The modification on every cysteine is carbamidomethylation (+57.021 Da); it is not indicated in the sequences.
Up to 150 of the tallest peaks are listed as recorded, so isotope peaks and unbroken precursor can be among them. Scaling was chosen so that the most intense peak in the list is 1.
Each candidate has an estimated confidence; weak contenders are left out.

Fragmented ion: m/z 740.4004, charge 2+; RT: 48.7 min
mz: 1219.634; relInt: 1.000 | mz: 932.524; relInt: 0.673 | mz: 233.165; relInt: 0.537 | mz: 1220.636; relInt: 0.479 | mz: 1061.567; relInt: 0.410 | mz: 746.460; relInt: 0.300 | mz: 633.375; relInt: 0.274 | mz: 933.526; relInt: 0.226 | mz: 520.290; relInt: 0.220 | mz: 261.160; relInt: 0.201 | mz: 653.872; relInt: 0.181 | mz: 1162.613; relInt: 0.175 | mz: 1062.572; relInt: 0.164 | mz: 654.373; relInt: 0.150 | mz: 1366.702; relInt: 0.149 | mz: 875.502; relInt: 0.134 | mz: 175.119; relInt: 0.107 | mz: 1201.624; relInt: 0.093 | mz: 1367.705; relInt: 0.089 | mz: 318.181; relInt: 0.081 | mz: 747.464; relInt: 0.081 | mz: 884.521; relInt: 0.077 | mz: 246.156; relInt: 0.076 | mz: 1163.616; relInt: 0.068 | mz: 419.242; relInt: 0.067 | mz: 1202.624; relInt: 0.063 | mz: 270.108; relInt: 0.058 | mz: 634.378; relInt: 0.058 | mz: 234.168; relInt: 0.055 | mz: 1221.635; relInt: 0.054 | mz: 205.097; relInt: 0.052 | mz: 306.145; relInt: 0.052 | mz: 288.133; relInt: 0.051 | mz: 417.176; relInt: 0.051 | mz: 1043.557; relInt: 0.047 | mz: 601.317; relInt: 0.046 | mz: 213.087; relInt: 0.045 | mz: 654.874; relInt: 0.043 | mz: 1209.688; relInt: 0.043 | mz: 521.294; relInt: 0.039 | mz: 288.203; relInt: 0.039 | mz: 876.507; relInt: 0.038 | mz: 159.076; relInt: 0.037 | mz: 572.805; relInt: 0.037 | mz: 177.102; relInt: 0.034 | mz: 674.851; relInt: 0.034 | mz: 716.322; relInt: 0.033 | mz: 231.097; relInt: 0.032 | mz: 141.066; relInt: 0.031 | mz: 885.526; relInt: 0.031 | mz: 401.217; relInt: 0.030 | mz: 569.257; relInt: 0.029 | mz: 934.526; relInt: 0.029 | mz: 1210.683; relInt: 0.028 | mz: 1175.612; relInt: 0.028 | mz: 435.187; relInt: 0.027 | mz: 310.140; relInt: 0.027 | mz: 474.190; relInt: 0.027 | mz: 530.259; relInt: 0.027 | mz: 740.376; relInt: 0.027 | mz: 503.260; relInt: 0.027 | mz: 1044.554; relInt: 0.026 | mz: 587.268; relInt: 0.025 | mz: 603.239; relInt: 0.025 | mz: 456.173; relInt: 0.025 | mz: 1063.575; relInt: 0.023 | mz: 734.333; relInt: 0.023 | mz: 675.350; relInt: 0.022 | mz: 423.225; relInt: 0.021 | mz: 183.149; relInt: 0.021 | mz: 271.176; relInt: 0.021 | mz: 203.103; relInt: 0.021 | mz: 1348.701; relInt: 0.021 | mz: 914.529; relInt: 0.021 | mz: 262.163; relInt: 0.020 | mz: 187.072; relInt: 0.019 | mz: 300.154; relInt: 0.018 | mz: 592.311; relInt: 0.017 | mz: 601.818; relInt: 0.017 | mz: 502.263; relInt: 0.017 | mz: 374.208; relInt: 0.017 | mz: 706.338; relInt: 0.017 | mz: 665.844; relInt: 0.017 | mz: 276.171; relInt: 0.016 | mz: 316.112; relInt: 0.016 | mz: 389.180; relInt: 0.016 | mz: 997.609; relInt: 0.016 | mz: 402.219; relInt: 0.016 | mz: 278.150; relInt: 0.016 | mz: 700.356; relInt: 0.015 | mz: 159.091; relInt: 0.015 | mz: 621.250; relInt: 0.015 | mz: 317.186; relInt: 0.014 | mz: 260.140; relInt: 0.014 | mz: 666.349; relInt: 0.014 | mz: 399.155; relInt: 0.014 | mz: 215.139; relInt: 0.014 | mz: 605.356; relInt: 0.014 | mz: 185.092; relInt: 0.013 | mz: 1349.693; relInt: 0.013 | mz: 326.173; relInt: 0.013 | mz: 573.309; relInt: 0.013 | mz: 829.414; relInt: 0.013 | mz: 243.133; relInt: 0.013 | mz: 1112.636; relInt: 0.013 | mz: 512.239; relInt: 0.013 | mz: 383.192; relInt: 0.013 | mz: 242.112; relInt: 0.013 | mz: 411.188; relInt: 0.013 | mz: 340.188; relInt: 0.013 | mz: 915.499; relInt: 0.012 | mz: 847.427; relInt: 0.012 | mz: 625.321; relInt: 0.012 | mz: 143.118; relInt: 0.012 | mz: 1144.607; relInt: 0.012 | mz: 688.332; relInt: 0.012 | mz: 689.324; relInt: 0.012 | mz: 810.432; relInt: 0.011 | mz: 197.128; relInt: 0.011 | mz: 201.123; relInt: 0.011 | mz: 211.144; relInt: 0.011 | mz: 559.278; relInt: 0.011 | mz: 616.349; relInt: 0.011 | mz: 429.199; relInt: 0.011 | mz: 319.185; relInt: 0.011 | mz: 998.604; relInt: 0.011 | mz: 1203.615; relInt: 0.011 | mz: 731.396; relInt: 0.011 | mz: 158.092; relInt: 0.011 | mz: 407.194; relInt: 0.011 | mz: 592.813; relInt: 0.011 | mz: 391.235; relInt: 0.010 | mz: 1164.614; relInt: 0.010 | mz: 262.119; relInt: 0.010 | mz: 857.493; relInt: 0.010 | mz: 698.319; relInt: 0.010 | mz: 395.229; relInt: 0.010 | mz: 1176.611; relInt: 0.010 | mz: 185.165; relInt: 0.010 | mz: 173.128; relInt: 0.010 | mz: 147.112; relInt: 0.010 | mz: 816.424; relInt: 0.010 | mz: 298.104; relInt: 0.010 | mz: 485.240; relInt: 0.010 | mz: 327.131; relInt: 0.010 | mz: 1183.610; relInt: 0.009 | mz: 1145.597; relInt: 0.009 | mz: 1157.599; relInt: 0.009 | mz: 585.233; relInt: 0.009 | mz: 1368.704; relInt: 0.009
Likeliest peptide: IFGTEGEIITMLR
Match confidence: 99%
Mods: none
Elemental formula: C66H110N16O20S
Explained intensity: 73%
Cleavages seen: 11 of 12
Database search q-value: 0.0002
Residues the ladder does not order: T4-E5
Ion assignments: 175.119: y1; 288.203: y2; 419.242: y3; 520.290: y4; 633.375: y5; 746.460: y6; 875.502: y7; 932.524: y8; 1162.613: y10; 1219.634: y11; 1366.702: y12; 261.160: b2; 318.181: b3; 734.333: b7; 847.427: b8; 158.092: y1-NH3; 271.176: y2-NH3; 503.260: y4-NH3; 616.349: y5-NH3; 857.493: y7-H2O; 915.499: y8-NH3; 1144.607: y10-H2O; 572.805: y10-H2O 2+; 1201.624: y11-H2O; 601.317: y11-H2O 2+; 1348.701: y12-H2O; 674.851: y12-H2O 2+; 401.217: b4-H2O; 530.259: b5-H2O; 716.322: b7-H2O; 829.414: b8-H2O; 233.165: a2; 706.338: a7; 731.396: p-H2O 2+; 141.066: int(GT-H2O); 159.076: int(GT); 177.102: int(FG-CO); 187.072: int(EG); 197.128: int(IT-H2O); 203.103: int(TE-CO); 205.097: int(FG); 213.087: int(TE-H2O); 215.139: int(IT); 231.097: int(TE); 243.133: int(EI); 288.133: int(FGT-H2O); 298.104: int(EGE-H2O); 300.154: int(GEI); 306.145: int(FGT); 316.112: int(EGE); 429.199: int(EGEI); 435.187: int(FGTE); 234.168: a2 13C; 262.163: b2 13C; 319.185: b3 13C; 402.219: b4-H2O 13C; 521.294: y4 13C; 573.309: y10-H2O 2+ 13C; 601.818: y11-H2O 2+ 13C; 634.378: y5 13C; 675.350: y12-H2O 2+ 13C; 747.464: y6 13C; 876.507: y7 13C; 933.526: y8 13C; 934.526: y8 13C2; 1163.616: y10 13C; 1164.614: y10 13C2; 1202.624: y11-H2O 13C; 1220.636: y11 13C; 1221.635: y11 13C2; 1349.693: y12-H2O 13C; 1367.705: y12 13C; 1368.704: y12 13C2

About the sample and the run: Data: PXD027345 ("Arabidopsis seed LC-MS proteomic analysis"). The origin of the sample is Arabidopsis thaliana. The study follows total protein levels in Arabidopsis seeds at five physiological stages of germination: dry seed and 6, 26, 48 and 72 hours after imbibition, each in three biological replicates. The proteome was compared with total and polysome-associated mRNA from the same extracts to test whether changes in polysome association precede changes in protein abundance. The peptides come from proteins digested with trypsin. The peptide ions were fragmented by HCD; the mass spectrometer was Q Exactive HF.